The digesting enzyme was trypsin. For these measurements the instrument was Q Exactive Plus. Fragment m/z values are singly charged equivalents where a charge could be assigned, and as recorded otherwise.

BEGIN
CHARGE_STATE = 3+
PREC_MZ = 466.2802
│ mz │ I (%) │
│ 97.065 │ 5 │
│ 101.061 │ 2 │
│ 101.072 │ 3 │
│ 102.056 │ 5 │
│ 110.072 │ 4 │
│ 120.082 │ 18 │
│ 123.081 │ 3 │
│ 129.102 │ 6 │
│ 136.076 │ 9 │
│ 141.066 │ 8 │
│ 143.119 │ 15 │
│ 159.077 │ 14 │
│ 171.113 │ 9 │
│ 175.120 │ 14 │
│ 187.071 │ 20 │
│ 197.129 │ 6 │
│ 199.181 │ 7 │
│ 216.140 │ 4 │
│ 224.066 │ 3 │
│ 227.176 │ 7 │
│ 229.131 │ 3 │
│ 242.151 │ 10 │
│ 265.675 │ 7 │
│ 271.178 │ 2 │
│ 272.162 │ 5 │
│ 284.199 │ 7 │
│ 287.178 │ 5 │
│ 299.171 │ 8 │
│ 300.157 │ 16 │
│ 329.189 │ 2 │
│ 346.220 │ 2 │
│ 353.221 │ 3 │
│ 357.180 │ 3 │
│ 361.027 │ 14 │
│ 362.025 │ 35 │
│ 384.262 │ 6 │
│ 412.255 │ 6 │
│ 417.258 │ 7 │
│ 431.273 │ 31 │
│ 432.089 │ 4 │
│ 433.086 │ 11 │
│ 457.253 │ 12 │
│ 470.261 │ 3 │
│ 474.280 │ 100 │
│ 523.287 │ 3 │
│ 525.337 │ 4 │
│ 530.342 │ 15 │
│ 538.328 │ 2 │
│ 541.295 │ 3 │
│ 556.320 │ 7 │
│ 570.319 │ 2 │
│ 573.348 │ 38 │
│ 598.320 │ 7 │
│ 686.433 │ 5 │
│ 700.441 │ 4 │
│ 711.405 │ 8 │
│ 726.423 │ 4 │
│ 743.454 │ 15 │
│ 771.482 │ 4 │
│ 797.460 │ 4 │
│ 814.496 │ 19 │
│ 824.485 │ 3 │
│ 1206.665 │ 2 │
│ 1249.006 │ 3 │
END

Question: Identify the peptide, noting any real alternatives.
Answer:
* GEILGIAGLVGAK[Carbamyl]R [90%]

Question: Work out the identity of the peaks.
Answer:
102.06: E immonium
143.12: int. LG-CO
159.08: a2
171.11: int. LG
175.12: y1
187.07: b2
199.18: int. IL-CO
227.18: int. IL
229.13: y4-NH3^2+
242.15: int. GIA
272.16: a3
284.20: int. ILG
287.18: y5^2+
299.17: int. GIAG
300.16: b3
346.22: y2
417.26: y3
457.25: y4-NH3
470.26: b5
474.28: y4
556.32: y5-NH3
573.35: y5
686.43: y6
711.41: b8
726.42: y7-NH3
743.45: y7
797.46: y8-NH3
814.50: y8
824.49: b9

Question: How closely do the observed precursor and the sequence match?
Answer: Since the calculated m/z is 466.2805, the error works out to -0.7 ppm.

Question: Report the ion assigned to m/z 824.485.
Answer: For m/z 824.485, the assignment is b9: the first 9 residues (GEILGIAGL), charge 1+.

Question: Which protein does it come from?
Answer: Ribose/galactose/methyl galactoside import ATP-binding protein (mglA, A0A427KSR3), residues 289 to 302; number of other genes with the same peptide: 5.